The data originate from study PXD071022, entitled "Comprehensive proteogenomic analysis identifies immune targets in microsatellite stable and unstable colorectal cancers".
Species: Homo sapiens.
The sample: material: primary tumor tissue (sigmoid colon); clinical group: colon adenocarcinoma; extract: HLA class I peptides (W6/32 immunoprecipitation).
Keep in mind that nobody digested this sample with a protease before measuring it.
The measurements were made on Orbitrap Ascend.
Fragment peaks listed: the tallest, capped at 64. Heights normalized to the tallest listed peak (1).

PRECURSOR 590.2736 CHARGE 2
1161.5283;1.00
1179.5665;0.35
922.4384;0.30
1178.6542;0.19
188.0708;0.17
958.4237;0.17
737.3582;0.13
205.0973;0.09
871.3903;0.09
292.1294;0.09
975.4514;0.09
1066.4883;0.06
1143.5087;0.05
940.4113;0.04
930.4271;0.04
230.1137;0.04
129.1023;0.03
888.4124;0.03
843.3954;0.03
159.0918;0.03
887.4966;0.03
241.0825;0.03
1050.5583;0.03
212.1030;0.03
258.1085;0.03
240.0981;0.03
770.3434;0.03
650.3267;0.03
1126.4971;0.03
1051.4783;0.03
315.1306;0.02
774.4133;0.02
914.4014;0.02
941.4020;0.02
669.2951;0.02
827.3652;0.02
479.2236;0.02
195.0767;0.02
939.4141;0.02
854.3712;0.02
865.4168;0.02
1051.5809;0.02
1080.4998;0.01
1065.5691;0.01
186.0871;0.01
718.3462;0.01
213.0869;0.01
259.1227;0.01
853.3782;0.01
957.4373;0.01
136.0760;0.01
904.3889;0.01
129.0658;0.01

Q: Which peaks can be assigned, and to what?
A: y1+ (205.0973), y2+ (292.1294), y5+ (650.3267), y6+ (737.3582), y7+ (865.4168), y8+ (922.4384), y9+ (1051.4783), b2+ (258.1085), b3+ (315.1306), b8+ (888.4124), b9+ (975.4514), b2-H2O+ (240.0981), b2-NH3+ (241.0825), b6-NH3+ (669.2951), b7-NH3+ (770.3434), b8-NH3+ (871.3903), b9-H2O+ (957.4373), b9-NH3+ (958.4237), b9-H2O++ (479.2236), a2+ (230.1137), imm W (159.0918)

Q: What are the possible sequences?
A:
1) QEGQSRTTSW [99%]

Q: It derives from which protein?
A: Mucin-4 (MUC4, Q99102), residues 175 to 184.